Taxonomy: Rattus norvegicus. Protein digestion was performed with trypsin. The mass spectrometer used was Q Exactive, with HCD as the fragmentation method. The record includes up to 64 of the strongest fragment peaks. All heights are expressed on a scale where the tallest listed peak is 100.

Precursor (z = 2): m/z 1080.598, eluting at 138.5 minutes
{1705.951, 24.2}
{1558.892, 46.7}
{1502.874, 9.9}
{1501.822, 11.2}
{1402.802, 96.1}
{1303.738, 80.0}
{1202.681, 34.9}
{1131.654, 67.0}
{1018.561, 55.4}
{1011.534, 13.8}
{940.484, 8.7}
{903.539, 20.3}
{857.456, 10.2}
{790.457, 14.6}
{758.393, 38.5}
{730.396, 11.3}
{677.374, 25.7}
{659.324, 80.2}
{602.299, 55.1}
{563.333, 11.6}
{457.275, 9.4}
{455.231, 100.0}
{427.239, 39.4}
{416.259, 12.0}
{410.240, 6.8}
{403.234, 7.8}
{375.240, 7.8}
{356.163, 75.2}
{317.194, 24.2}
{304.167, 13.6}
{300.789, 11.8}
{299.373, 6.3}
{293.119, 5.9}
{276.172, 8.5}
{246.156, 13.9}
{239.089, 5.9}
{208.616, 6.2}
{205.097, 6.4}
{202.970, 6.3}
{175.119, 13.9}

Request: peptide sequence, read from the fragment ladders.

Precursor neutral mass is 2159.181 Da (m/z 1080.598, charge state 2+).

y series from the C-terminal end, starting value H2O + H+ (19.018):
y1 175.119: +156.101 = R
y2 246.156: +71.037 = A
y3 317.194: +71.038 = A
y4 416.259: +99.065 = V
y5 563.333: +147.074 = F
y6 677.374: +114.041 = N
y7 790.457: +113.083 = L/I
y8 903.539: +113.082 = L/I
y9 1018.561: +115.022 = D
y10 1131.654: +113.093 = L/I
y11 1202.681: +71.027 = A
y12 1303.738: +101.057 = T
y13 1402.802: +99.064 = V
y(n) 1558.892: +156.090 = maybe R, or G + V; order not shown
y(n) 1705.951: +147.059 = F
What is left from the last y ion to MH+: 454.24 = an unresolved gap

The b ladder begins at 1.007 (a proton) and is read from the N-terminus:
b(n) 356.163: +355.156 = an unresolved gap
b(n) 455.231: +99.068 = V
b(n) 602.299: +147.068 = F
b(n) 659.324: +57.025 = G
b(n) 758.393: +99.069 = V
b(n) 857.456: +99.063 = V

These steps get as far as [gap 355.156]VFGVVTALDLLNFVAAR, leaving the gaps open. L stands for leucine or isoleucine, which have the same mass.

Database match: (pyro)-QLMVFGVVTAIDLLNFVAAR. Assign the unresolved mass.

- (pyro)-QLM: calculated 355.157, observed 355.156
Total: 2159.181 Da calculated, 2159.181 Da from the precursor.

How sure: very strong, 99%
Peaks accounted for: y_1 = 175.119 | int(FG) = 205.097 | y_2 = 246.156 | int(VFG) = 304.167 | y_3 = 317.194 | b_3 = 356.163 | int(VFGV) = 403.234 | y_4 = 416.259 | a_4 = 427.239 | b_4 = 455.231 | y_5 = 563.333 | b_5 = 602.299 | b_6 = 659.324 | y_6 = 677.374 | a_7 = 730.396 | b_7 = 758.393 | y_7 = 790.457 | b_8 = 857.456 | y_8 = 903.539 | b_9-H2O = 940.484 | b_10-H2O = 1011.534 | y_9 = 1018.561 | y_10 = 1131.654 | y_11 = 1202.681 | y_12 = 1303.738 | y_13 = 1402.802 | y_15 = 1558.892 | y_16 = 1705.951